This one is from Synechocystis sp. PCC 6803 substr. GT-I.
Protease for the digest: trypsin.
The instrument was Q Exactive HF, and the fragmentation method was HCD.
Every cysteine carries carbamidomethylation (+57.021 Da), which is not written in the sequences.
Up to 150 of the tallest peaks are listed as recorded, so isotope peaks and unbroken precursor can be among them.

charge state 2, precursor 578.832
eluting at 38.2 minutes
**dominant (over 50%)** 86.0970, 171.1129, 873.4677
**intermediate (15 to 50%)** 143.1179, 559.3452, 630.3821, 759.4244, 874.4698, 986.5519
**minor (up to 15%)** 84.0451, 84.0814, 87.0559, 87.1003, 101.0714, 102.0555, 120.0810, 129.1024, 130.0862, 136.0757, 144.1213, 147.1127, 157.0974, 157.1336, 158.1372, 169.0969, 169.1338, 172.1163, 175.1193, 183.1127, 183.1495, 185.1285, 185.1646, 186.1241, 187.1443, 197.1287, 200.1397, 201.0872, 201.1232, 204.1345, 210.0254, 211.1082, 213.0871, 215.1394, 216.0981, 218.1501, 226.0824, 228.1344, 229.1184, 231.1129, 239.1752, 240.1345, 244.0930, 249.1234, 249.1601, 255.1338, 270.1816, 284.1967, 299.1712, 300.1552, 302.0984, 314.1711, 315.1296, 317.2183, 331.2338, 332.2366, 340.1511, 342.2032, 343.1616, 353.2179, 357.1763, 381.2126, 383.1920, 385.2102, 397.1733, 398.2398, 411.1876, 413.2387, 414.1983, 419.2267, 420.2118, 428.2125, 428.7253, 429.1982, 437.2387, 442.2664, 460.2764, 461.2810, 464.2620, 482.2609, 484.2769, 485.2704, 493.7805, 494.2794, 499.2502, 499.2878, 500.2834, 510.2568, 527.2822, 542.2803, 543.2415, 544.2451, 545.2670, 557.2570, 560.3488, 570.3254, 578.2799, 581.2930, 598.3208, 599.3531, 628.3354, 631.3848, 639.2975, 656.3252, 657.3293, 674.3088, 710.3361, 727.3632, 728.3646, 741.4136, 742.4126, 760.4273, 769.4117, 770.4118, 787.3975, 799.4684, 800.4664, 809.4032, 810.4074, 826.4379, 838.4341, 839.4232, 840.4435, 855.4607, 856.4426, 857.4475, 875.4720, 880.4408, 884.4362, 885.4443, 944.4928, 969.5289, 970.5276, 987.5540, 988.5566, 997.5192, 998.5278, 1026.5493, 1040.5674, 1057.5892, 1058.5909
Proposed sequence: VAINEAVELAK
Reliability: 99%
Modified residues: none
Monoisotopic mass: 1155.6499 Da
Explained intensity: 84%
Backbone bonds with an ion: 10 of 10
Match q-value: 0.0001
Species: Synechocystis sp.
Annotation:
147.1127,y1
218.1501,y2
331.2338,y3
460.2764,y4
559.3452,y5
630.3821,y6
759.4244,y7
873.4677,y8
437.2387,y8++
986.5519,y9
493.7805,y9++
1057.5892,y10
171.1129,b2
284.1967,b3
398.2398,b4
527.2822,b5
598.3208,b6
826.4379,b8
129.1024,y1-H2O
130.0862,y1-NH3
200.1397,y2-H2O
201.1232,y2-NH3
442.2664,y4-H2O
741.4136,y7-H2O
855.4607,y8-H2O
856.4426,y8-NH3
428.7253,y8-NH3++
969.5289,y9-NH3
485.2704,y9-NH3++
1040.5674,y10-NH3
381.2126,b4-NH3
510.2568,b5-NH3
581.2930,b6-NH3
809.4032,b8-NH3
143.1179,a2
499.2878,a5
570.3254,a6
157.1336,int. AI-CO
185.1285,int. AI
201.0872,int. EA
211.1082,int. VE-H2O
216.0981,int. NE-CO
226.0824,int. NE-H2O
228.1344,int. IN
229.1184,int. VE
244.0930,int. NE
299.1712,int. AIN
300.1552,int. EAV
314.1711,int. ELA
315.1296,int. NEA
342.2032,int. VEL
357.1763,int. INE
413.2387,int. AVEL
414.1983,int. NEAV
428.2125,int. AINE
429.1982,int. EAVE
84.0451,immonium E-H2O
84.0814,immonium K-NH3
86.0970,immonium L/I
87.0559,immonium N
102.0555,immonium E
87.1003,immonium L/I M+1
144.1213,a2 M+1
158.1372,int. AI-CO M+1
172.1163,b2 M+1
332.2366,y3 M+1
461.2810,y4 M+1
494.2794,y9++ M+1
560.3488,y5 M+1
631.3848,y6 M+1
742.4126,y7-H2O M+1
760.4273,y7 M+1
810.4074,b8-NH3 M+1
857.4475,y8-NH3 M+1
874.4698,y8 M+1
875.4720,y8 M+2
970.5276,y9-NH3 M+1
987.5540,y9 M+1
988.5566,y9 M+2
1058.5909,y10 M+1